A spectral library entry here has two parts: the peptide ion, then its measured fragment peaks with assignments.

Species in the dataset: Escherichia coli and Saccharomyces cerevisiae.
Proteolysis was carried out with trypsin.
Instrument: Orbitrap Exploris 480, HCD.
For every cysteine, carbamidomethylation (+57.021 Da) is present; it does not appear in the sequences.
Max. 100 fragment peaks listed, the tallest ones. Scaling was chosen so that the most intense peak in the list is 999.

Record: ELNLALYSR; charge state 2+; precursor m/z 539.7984
(120.08,82)
(129.10,79)
(130.09,43)
(132.10,129)
(136.08,93) [imm Y]
(143.08,97)
(147.11,61)
(159.09,108)
(173.13,94)
(175.12,178) [y_1]
(183.15,77)
(185.17,45)
(186.09,43)
(191.08,86)
(197.13,325)
(199.18,139)
(200.14,198) [internal LN-CO]
(211.14,48)
(215.14,708) [a_2]
(218.06,41)
(219.13,125)
(225.10,44)
(225.12,205) [b_2-H2O]
(227.18,52)
(227.38,45)
(228.13,150) [internal LN]
(240.44,42)
(243.13,154) [b_2]
(245.12,67) [y_2-NH3]
(253.09,54)
(262.15,151) [y_2]
(299.17,51) [internal NLA]
(313.96,50)
(339.17,535) [b_3-H2O]
(351.21,51)
(357.18,154) [b_3]
(407.22,48)
(408.19,81) [y_3-NH3]
(424.26,70)
(425.21,311) [y_3]
(426.22,46)
(452.25,110) [b_4-H2O]
(478.27,45)
(529.84,44)
(609.34,999) [y_5]
(611.32,47)
(722.42,295) [y_6]
(819.44,81) [y_7-NH3]
(836.46,609) [y_7]
(859.50,69)
How sure: 99%

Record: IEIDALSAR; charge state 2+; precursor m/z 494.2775
(120.08,109)
(175.12,150) [y_1]
(197.13,60)
(215.14,692) [a_2]
(225.12,55) [b_2-H2O]
(229.12,46) [internal ID]
(234.12,121)
(243.13,681) [b_2]
(262.12,54)
(300.16,80)
(316.16,53) [y_3-NH3]
(333.19,108) [y_3]
(446.27,95) [y_4]
(477.12,46)
(505.47,52)
(517.31,539) [y_5]
(576.86,59)
(613.24,51)
(626.31,47)
(632.34,621) [y_6]
(726.33,126)
(745.42,999) [y_7]
(856.45,73) [y_8-H2O]
(874.46,387) [y_8]
How sure: 99%

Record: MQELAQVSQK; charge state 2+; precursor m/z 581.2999
(128.97,22)
(129.07,23)
(129.10,76) [y_1-H2O]
(130.09,62) [y_1-NH3]
(147.11,143) [y_1]
(149.07,818)
(167.08,26)
(170.06,21)
(185.13,25) [internal LA]
(195.08,32)
(200.10,82) [internal AQ]
(212.10,62)
(215.08,30)
(216.10,55) [internal SQ]
(226.05,31)
(230.11,35) [internal QE-CO]
(232.11,71) [a_2]
(240.10,23) [internal QE-H2O]
(241.08,34)
(243.08,310) [b_2-NH3]
(244.08,33)
(249.23,18)
(257.16,54) [y_2-H2O]
(258.11,159) [internal QE]
(258.14,91) [y_2-NH3]
(260.11,817) [b_2]
(275.17,117) [y_2]
(296.16,23)
(299.17,40) [internal AQV]
(309.15,26)
(313.19,95) [internal LAQ]
(331.20,30)
(351.17,23)
(354.12,25)
(354.17,89)
(362.20,542) [y_3]
(371.14,23) [b_3-H2O]
(371.19,40) [internal QEL]
(372.12,59) [b_3-NH3]
(386.20,27) [internal AQVS]
(389.15,319) [b_3]
(397.21,23)
(424.22,89)
(425.20,98)
(442.23,133) [internal QELA]
(443.23,32)
(461.27,277) [y_4]
(498.26,34)
(502.23,33) [b_4]
(506.77,254) [y_9-H2O^2]
(523.29,22)
(524.29,33)
(541.30,59)
(553.27,30)
(563.78,57)
(564.28,30)
(571.32,67) [y_5-H2O]
(572.31,122)
(573.29,26)
(589.33,237) [y_5]
(610.32,37)
(627.33,25)
(643.34,46) [y_6-NH3]
(652.34,33)
(660.37,573) [y_6]
(662.36,26)
(701.33,28) [b_6]
(738.38,24)
(756.39,41)
(773.45,519) [y_7]
(867.44,27)
(884.48,122) [y_8-H2O]
(902.49,999) [y_8]
(996.49,24)
(1013.52,229) [y_9-NH3]
(1030.55,121) [y_9]
How sure: 99%